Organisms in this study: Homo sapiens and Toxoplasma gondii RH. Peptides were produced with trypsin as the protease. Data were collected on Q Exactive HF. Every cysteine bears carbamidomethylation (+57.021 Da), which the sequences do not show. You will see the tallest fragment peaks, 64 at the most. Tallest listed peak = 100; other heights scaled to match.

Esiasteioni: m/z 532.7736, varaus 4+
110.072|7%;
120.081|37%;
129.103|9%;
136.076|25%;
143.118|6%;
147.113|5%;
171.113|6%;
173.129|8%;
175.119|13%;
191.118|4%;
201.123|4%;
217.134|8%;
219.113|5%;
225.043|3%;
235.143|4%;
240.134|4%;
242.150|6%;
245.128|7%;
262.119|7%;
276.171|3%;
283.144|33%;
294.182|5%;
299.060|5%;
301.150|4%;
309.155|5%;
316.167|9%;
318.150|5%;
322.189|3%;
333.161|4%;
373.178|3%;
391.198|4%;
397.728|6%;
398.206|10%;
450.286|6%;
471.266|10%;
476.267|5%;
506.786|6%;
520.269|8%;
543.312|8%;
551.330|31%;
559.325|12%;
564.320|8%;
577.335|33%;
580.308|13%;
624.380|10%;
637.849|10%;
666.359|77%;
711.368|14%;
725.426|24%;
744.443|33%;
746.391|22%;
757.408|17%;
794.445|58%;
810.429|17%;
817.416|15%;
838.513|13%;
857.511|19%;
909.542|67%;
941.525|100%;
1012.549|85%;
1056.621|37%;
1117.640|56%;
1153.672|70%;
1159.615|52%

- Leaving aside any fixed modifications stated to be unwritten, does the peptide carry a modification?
  The answer is no.

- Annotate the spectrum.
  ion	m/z
y1	175.119
y3	450.286
y4	551.330
y4^2	276.171
y5	666.359
y6	794.445
y6^2	397.728
y7	941.525
y7^2	471.266
y8	1012.549
y8^2	506.786
y9	1159.615
y9^2	580.308
y12^2	746.391
y13^2	810.429
y3-17^2	217.134
a2	283.144
int(AF-28)	191.118
int(AF)	219.113
int(FP)	245.128
int(FN)	262.119
int(TQA)	301.150
int(FKD)	391.198
int(PTQA)	398.206
Imm-F	120.081
Imm-Y	136.076

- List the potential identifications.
  YFPTQAFNFAFKDTFKR
Assignment confidence: 99%
Further peaks fit a co-eluting peptide: LQSLPFALTHLNLK/3 at m/z 532.32, with y1 147.113, b2 242.150, y5 624.380, y7 838.513, y9 1056.621, y10 1153.672